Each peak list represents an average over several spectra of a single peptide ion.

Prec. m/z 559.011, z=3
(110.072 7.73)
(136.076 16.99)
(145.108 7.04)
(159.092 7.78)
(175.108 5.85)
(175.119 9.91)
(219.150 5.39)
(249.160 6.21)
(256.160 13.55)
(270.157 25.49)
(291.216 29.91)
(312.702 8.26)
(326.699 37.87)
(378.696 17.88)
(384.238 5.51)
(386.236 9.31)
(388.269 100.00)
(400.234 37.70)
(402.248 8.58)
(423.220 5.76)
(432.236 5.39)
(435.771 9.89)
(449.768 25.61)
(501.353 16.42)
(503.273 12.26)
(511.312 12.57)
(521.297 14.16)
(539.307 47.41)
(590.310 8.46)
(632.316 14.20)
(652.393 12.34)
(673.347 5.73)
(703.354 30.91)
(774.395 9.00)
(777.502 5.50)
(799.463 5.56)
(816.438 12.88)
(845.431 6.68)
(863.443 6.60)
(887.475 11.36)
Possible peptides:
1. [iTRAQ4plex]-GISHIFVYILPK[iTRAQ4plex] (confidence 99%)
Intensity explained: 65% | Order not fixed by the main ion series: G1-S3, Y8-I9
Annotation:
ion	m/z
y1	291.216
y2	388.269
y3	501.353
y5	777.502
b3	402.248
b4	539.307
b4++	270.157
b5	652.393
b5++	326.699
b6	799.463
b6++	400.234
b7++	449.768
b3-H2O	384.238
b4-H2O	521.297
a4	511.312
imm. H	110.072
imm. Y	136.076
tag ion	145.108

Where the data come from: The sample was taken from Plasmodium falciparum. MS2 fragmentation method: HCD.